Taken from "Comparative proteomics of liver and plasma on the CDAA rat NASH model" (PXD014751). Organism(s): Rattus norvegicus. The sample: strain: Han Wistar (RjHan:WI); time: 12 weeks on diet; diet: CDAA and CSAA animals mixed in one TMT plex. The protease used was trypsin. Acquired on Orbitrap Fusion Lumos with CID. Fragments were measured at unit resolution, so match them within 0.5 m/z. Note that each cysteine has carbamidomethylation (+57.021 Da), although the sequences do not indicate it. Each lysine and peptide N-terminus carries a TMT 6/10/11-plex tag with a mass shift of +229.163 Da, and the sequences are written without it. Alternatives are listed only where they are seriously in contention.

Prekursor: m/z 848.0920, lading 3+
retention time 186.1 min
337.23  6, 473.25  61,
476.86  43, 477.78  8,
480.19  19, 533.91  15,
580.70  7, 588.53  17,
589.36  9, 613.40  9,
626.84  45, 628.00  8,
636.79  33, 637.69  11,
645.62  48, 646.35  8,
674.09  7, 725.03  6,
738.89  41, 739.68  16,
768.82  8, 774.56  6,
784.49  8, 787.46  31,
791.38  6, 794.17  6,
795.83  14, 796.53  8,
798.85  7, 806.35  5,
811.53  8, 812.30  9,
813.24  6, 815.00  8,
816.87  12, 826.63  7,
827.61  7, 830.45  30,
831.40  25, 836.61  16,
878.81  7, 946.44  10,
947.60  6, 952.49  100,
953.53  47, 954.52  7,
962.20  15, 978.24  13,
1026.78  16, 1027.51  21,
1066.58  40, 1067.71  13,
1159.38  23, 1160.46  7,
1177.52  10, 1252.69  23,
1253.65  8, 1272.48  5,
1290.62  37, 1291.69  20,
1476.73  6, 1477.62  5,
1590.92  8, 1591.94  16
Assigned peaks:
  473.25 y2 +PK
  952.49 y7
  476.86 y7^2
  1066.58 y8 +N
  533.91 y8^2
  1252.69 y9 +W
  626.84 y9^2
  1027.51 y18^2
  1177.52 b10
  1290.62 b11 +I
  645.62 b11^2
  1476.73 b12 +W
  738.89 b12^2
  1590.92 b13 +N
  795.83 b13^2
  978.24 b17^2
  636.79 b11-H2O^2
  953.53 y7+i
  1067.71 y8+i
  1253.65 y9+i
  1291.69 b11+i
  1477.62 b12+i
Sequence: CVGVGESDGSIWNPD[Dehydrated]GIDPK [80%]
Neutral mass: 2541.254 Da